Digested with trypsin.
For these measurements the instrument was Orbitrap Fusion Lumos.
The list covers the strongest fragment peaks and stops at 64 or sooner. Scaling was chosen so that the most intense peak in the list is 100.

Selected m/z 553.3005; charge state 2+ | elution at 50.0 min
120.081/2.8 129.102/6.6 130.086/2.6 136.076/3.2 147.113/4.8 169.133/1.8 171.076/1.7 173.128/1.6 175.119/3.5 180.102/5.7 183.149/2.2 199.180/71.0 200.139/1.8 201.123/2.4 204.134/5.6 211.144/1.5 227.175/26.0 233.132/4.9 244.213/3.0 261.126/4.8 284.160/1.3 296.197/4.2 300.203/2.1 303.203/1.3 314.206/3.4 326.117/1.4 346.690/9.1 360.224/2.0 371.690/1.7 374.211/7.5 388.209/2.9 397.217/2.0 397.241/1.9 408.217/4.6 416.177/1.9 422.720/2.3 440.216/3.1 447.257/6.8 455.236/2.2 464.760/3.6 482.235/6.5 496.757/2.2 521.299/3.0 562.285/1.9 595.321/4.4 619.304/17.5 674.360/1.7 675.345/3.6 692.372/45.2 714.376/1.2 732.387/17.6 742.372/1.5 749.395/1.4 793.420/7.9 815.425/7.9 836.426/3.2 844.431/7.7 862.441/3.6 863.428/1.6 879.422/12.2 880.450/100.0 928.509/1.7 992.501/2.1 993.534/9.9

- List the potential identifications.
  - ILM(ox)IGDSGVGK | confident

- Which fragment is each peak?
  199.180 a2
227.175 b2
732.387 y8
619.304 y7
879.422 y9
815.425 y9-64
374.211 b3
447.257 y5
129.102 y1-18
204.134 y2
147.113 y1
408.217 y9-64^2+
464.760 y10-64^2+
440.216 y9^2+
521.299 precursor-64^2+
130.086 y1-17
496.757 y10^2+
992.501 y10
360.224 y4
562.285 y6
928.509 y10-64
303.203 y3
714.376 y8-18
Looks chimeric with: IISTPIGYSR/2 at m/z 553.81, with y1 175.119, b3 314.206, y4 482.235, y5 595.321, y6 692.372, y7 793.420, y8 880.450, y9 993.534